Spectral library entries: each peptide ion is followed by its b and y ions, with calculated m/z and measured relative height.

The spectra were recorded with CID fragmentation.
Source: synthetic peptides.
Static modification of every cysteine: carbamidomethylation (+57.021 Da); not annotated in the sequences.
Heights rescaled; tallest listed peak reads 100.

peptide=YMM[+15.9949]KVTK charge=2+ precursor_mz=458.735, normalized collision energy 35
147.1128 35 y1
238.1656 3 y4^2+
248.1605 37 y2
285.6244 11 b4^2+
295.1111 37 b2
311.6833 15 y5^2+
335.1586 45 b5^2+
347.2289 32 y3
377.2035 63 y6^2+
385.6824 31 b6^2+
442.1465 100 b3
475.3239 37 y4
570.2415 50 b4
622.3593 98 y5
669.3099 66 b5
753.3997 48 y6
770.3575 92 b6

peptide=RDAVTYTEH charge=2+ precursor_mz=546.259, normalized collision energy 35
156.0768 12 y1
272.1353 5 b2
285.1194 6 y2
343.1725 1 b3
386.1670 12 y3
404.2034 2 b7^2+
442.2408 11 b4
468.2089 2 y8^2+
650.2780 8 y5
706.3519 17 b6
807.3995 21 b7
820.3835 6 y7
935.4105 4 y8
936.4421 100 b8

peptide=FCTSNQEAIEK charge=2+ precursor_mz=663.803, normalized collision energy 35
276.1554 14 y2
308.1064 38 b2
359.1925 2 y6^2+
389.2395 11 y3
409.1540 10 b3
460.2766 14 y4
496.1860 3 b4
510.2538 3 y9^2+
589.3192 14 y5
590.2692 32 y10^2+
610.2290 20 b5
717.3777 9 y6
738.2875 4 b6
831.4207 14 y7
867.3301 4 b7
918.4527 39 y8
938.3672 5 b8
1019.5004 100 y9
1051.4513 11 b9
1180.4939 5 b10

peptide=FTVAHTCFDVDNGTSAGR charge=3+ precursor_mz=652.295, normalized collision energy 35
232.1404 7 y2
246.1323 2 y5^2+
249.1234 10 b2
303.1775 17 y3
329.1714 5 b6^2+
331.6645 7 y7^2+
389.1779 7 y8^2+
390.2096 50 y4
409.1867 5 b7^2+
419.2289 5 b4
438.7121 17 y9^2+
482.7209 12 b8^2+
491.2572 38 y5
496.2256 5 y10^2+
540.2344 100 b9^2+
548.2787 67 y6
556.2878 12 b5
569.7598 19 y11^2+
589.7686 76 b10^2+
657.3355 5 b6
662.3217 50 y7
700.2990 10 y13^2+
704.3035 64 b12^2+
732.8143 45 b13^2+
768.8284 7 y14^2+
777.3486 93 y8
783.3381 31 b14^2+
804.3470 21 y15^2+
817.3661 19 b7
826.8541 14 b15^2+
853.8812 40 y16^2+
862.3727 17 b16^2+
876.4170 19 y9
890.8834 10 b17^2+
904.4050 17 y17^2+
964.4346 14 b8
991.4439 10 y10
1079.4615 36 b9
1138.5123 2 y11
1178.5299 17 b10
1293.5569 10 b11

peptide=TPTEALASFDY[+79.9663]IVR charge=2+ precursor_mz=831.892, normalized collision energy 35
274.1874 3 y2
300.1554 1 b3
387.2714 5 y3
429.1980 6 b4
490.2179 2 y7^2+
500.2351 13 b5
525.7365 2 y8^2+
582.2784 3 y9^2+
613.3192 19 b6
617.7970 4 y10^2+
630.3011 13 y4
682.3183 6 y11^2+
684.3563 23 b7
732.8422 7 y12^2+
745.3280 19 y5
771.3883 6 b8
781.3685 10 y13^2+
892.3964 33 y6
918.4567 4 b9
979.4285 100 y7
1033.4836 10 b10
1050.4656 82 y8
1163.5497 37 y9
1234.5868 24 y10
1276.5133 3 b11
1363.6294 5 y11
1389.5974 3 b12
1464.6770 4 y12
1488.6658 5 b13